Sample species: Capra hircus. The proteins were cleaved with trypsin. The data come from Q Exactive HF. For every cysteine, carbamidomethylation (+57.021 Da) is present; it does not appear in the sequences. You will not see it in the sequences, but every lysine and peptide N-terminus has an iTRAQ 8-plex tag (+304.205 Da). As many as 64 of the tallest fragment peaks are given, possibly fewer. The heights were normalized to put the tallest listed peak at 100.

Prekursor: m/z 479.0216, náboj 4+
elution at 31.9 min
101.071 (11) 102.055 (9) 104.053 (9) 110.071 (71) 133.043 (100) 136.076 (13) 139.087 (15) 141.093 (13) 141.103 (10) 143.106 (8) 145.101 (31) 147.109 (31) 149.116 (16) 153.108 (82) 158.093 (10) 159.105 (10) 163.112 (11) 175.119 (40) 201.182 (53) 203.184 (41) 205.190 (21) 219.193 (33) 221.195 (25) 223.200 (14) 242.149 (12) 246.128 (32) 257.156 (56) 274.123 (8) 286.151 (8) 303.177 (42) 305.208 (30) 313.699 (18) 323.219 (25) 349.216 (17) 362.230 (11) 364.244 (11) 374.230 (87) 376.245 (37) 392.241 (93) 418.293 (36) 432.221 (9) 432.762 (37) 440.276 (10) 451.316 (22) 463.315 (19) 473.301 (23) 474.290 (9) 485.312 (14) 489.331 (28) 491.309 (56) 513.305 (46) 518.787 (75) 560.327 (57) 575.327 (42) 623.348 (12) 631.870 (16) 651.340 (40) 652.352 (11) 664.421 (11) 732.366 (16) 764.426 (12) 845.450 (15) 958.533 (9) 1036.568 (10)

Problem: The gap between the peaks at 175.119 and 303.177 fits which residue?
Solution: The gap equals 128.058 and corresponds to glutamine (Q), which has a residue mass of 128.059.

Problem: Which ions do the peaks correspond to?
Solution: y1 +R (175.119) | y2 +Q (303.177) | y3 +E (432.221) | y4^2 +K (432.762) | y6 +GD (1036.568) | y6^2 (518.787) | y7^2 +I (575.327) | y8^2 +L (631.870) | b1 +S (392.241) | b2 +V (491.309) | b3 +C (651.340) | b4 +L (764.426) | y1-NH3 (158.093) | y2-NH3 (286.151) | b2-H2O (473.301) | a1 (364.244) | a2 (463.315) | a3 (623.348) | imm. Q (101.071) | imm. E (102.055) | imm. C(cam) (133.043)

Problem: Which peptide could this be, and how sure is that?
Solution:
#1 SVCLIGDKEQR, 99%

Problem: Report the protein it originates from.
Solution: SNF2 related chromatin remodeling ATPase 5 (SMARCA5, A0A452EIB7), residues 257 to 267 (other genes whose proteins hold it: 1).

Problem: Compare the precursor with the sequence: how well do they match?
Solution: That is an error of -4.6 ppm, since the calculated m/z is 479.0238.